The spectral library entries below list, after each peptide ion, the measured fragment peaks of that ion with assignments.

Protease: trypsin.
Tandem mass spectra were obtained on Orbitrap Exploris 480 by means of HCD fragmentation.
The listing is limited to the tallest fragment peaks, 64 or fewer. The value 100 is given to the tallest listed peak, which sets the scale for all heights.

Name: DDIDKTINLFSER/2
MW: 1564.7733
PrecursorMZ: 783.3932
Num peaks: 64
120.0805 4 imm. F
129.1020 45
135.8520 2
175.1188 16 y_1
185.0556 4
201.1230 4 int. DI-CO
203.0659 6 a_2
209.0916 3
226.1182 17
228.1341 2 int. IN
229.1178 6 int. DI
231.0607 19 b_2
244.1286 24 int. DK
298.1390 3
304.1610 3 y_2
316.1496 3 a_3
326.1340 2 b_3-H2O
344.1446 8 b_3
345.1816 2
357.2131 2 int. IDK
374.1669 3 y_3-NH3
391.1931 10 y_3
440.2500 2
458.2615 3 int. IDKT
459.1711 7 b_4
499.2977 2
521.2336 2 y_4-NH3
538.2611 16 y_4
545.3047 2 y_9-H2O++
545.7979 2 y_9-NH3++
554.3105 17 y_9++
555.2786 2
569.2537 2 b_5-H2O
587.2653 3 b_5
602.8192 3 y_10-H2O++
611.8241 10 y_10++
626.2773 3
651.3453 12 y_5
652.2848 5
659.3597 2 y_11-H2O++
668.3657 9 y_11++
670.3033 7 b_6-H2O
688.3141 10 b_6
719.3262 2
725.8799 5 y_12++
748.3615 3 y_6-NH3
765.3879 43 y_6
765.8643 2
774.3889 9 p-H2O++
775.3759 2
801.3957 2 b_7
861.4446 2 y_7-NH3
878.4714 51 y_7
915.4437 2 b_8
935.4919 3
961.5095 8 y_8-H2O
979.5187 100 y_8
1089.6013 2 y_9-H2O
1090.5881 3 y_9-NH3
1107.6139 25 y_9
1204.6311 3 y_10-H2O
1205.6168 5 y_10-NH3
1222.6401 38 y_10
1335.7249 2 y_11
Confidence: 99%

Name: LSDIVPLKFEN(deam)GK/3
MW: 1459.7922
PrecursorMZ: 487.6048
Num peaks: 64
120.0807 76 imm. F
129.1023 45 y_1-H2O
130.0656 8
130.0865 7 y_1-NH3
136.0759 100
145.0612 5
147.1132 10 y_1
159.0916 42
169.1345 7
173.1289 17 a_2
175.1189 25
183.1502 10
185.1656 26
187.1076 52 y_2-NH3
197.1292 8
199.1805 18
201.1229 24 b_2
204.1352 13 y_2
207.1128 54
213.1598 18
215.1031 11
215.1388 7
227.1766 15
228.9749 35
229.1189 22
231.0986 12
233.1664 11
235.1072 28
241.1554 12
248.1254 5
260.1961 7
261.1607 6
274.1176 6
298.1767 6
299.1618 5
316.1501 34 b_3
319.1605 6 y_3
333.1572 13
342.6813 6
354.1423 5
403.2298 22
409.2159 6
416.2617 5
419.2417 7
467.2536 20 y_8++
496.2500 17
501.2092 6
516.3137 38
547.3000 7
595.2737 12 y_5
602.3456 18
663.3831 92
682.3297 31
684.3585 11
723.3716 10 y_6
730.3805 7 int. PLKFEN(deam)
734.4208 39
747.3445 6
749.4177 15
776.3327 5
915.5039 5 y_8-H2O
933.5048 55 y_8
1032.5706 6 y_9
1116.5399 5
Confidence: 99%

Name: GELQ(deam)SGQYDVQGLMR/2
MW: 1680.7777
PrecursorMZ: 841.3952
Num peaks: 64
129.6194 3
136.0759 8 imm. Y
139.2899 5
141.0660 5
145.0611 3 int. SG
159.0767 14 a_2
175.1192 15 y_1
186.0877 5 int. GQ
187.0716 46 b_2
197.1282 3
199.0710 3 int. Q(deam)S-H2O
215.1391 10 int. EL-CO
217.0805 3 int. Q(deam)S
225.1231 3 int. EL-H2O
228.9886 3
243.1339 23 int. EL
254.1498 3
272.1605 5 a_3
273.1196 8 int. SGQ
274.1010 4 int. Q(deam)SG
282.1455 3 b_3-H2O
289.1324 3 y_2-NH3
300.1554 30 b_3
306.1597 13 y_2
316.1141 4
330.1673 6 int. LQ(deam)S
342.1649 2
384.1487 4
385.1335 2
387.1887 2 int. LQ(deam)SG
401.2060 4 a_4
402.1574 2
411.1882 2 b_4-H2O
419.2448 4 y_3
429.1975 7 b_4
476.2650 26 y_4
498.2191 2 b_5-H2O
516.2424 2
546.2703 3 y_9-H2O++
587.3007 6 y_5-NH3
604.3245 25 y_5
683.3004 2 b_7-H2O
703.3923 37 y_6
801.3981 2 y_7-NH3
818.4197 39 y_7
824.4219 3
832.4147 2
964.4492 2 y_8-NH3
981.4821 63 y_8
991.4805 3
1014.6015 3
1090.5553 3
1091.5377 2 y_9-H2O
1092.5179 5 y_9-NH3
1109.5404 22 y_9
1149.5356 6 y_10-NH3
1166.5623 61 y_10
1235.5840 5 y_11-H2O
1236.5771 8 y_11-NH3
1253.5941 100 y_11
1338.7966 2
1364.6296 9 y_12-H2O
1382.6389 31 y_12
1495.7246 5 y_13
Confidence: 99%

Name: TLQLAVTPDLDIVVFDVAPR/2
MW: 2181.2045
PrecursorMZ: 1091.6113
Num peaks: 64
120.0806 6 imm. F
121.4130 7
129.1022 6
136.0759 18
147.1130 4
175.1190 8 y_1
183.1490 4
187.1438 5 a_2
197.1280 5 b_2-H2O
201.1233 8
211.1441 10
213.1600 4
215.1385 5 b_2
227.1030 4
229.1173 6
230.0806 4
242.1499 8
254.1499 6
272.1670 5 y_2
276.1670 7
311.1059 5
324.2283 25
343.1994 11 b_3
375.2250 4
387.1864 4
392.1813 7
397.2058 10
409.3169 6
430.3018 5
437.3120 10
442.2782 7 y_4
482.2905 4
509.3105 4 b_5-H2O
510.2931 12 b_5-NH3
527.3221 4 b_5
617.3514 4
638.3887 5
656.3994 100
657.4289 4
695.3732 6
720.4312 6
769.4886 11
833.5164 11
882.5779 4
946.6029 8
1015.5945 5 y_9
1074.5704 4
1126.6320 7
1188.5510 33
1225.6930 5 y_11-H2O
1243.7087 4 y_11
1301.6340 7
1326.7339 7
1425.8032 6
1455.7870 29 y_13
1457.7690 11
1458.7458 6
1487.7330 6
1538.8109 4 y_14-H2O
1556.8292 18 y_14
1655.9137 9 y_15
1656.8923 9
1682.9581 4
1726.9459 7 y_16
Confidence: 99%